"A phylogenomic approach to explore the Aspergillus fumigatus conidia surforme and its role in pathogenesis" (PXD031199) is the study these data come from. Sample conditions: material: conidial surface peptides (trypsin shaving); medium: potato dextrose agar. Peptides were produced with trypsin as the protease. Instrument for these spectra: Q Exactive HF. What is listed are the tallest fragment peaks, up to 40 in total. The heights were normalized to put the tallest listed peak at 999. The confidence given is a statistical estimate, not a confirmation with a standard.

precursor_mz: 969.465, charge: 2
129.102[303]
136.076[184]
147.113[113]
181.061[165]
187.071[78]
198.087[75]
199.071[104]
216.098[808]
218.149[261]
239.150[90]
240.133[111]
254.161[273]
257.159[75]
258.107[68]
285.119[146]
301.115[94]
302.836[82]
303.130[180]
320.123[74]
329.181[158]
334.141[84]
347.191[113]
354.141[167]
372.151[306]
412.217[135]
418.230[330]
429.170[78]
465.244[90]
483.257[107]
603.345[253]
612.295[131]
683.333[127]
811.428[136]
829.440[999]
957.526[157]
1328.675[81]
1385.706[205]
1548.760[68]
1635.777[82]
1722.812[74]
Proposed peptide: SQSSYGGGEQKPEGKAEAK (prob. 99%)
Modifications: none; Molecular formula: C80H128N24O32; Bond coverage: 12 of 18; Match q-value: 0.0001; Measured neutral mass: 1936.915 Da; Cleavage: one end was not made by the enzyme; Order not shown by the fragments: S1-Q2, G7-Q10, P12-E13, G14-K15
Assignments: 829.440 = y(8), 216.098 = b(2), 418.230 = y(4), 372.151 = b(4)-H2O, 129.102 = y(1)-H2O, 218.149 = y(2), 603.345 = y(6), 1385.706 = y(14), 136.076 = imm Y, 303.130 = b(3), 329.181 = y(3)-H2O, 957.526 = y(9), 285.119 = b(3)-H2O, 811.428 = y(8)-H2O, 412.217 = KPEG internal, 612.295 = PEGKAE internal, 147.113 = y(1), 347.191 = y(3), 483.257 = EQKP internal, 199.071 = b(2)-NH3, 301.115 = GGGE internal, 1635.777 = y(16), 1328.675 = y(13), 187.071 = GE internal, 198.087 = b(2)-H2O, 257.159 = QK internal, 1722.812 = y(17), 1548.760 = y(15), 258.107 = EQ internal